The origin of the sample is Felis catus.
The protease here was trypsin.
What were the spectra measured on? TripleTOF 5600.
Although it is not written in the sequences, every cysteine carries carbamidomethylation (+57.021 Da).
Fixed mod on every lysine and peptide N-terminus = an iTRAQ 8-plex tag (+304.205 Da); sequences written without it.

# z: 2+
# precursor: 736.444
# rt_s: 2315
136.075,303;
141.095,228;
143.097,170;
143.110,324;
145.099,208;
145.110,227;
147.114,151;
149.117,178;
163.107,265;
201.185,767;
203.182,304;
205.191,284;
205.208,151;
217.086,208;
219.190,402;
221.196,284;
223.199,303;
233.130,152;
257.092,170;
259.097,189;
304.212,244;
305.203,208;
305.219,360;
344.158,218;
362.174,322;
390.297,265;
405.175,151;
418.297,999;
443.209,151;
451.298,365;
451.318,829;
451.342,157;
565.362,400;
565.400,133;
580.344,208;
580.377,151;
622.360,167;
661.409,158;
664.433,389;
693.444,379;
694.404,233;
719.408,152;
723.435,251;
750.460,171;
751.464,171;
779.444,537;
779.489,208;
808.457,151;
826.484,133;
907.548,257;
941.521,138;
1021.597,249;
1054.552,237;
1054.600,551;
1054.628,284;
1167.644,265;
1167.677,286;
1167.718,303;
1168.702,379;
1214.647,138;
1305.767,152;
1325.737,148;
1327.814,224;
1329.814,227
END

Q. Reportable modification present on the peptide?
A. No modifications to list.

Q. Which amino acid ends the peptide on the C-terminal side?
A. Lysine, symbol K.

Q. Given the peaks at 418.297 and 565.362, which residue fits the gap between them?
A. The residue mass of phenylalanine (F) is 147.068, which matches the gap of 147.065.

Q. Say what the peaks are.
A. 451.318 is y1, 693.444 is y3, 808.457 is y4, 907.548 is y5, 1054.600 is y6, 418.297 is b1, 565.362 is b2, 664.433 is b3, 1021.597 is b6, 390.297 is a1, 362.174 is internal FVD

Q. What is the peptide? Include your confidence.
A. IFVDIEK (0.98)

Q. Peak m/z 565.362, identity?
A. m/z 565.362 is b2: the first 2 residues (IF), charge 1+.

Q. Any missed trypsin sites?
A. No missed cleavages.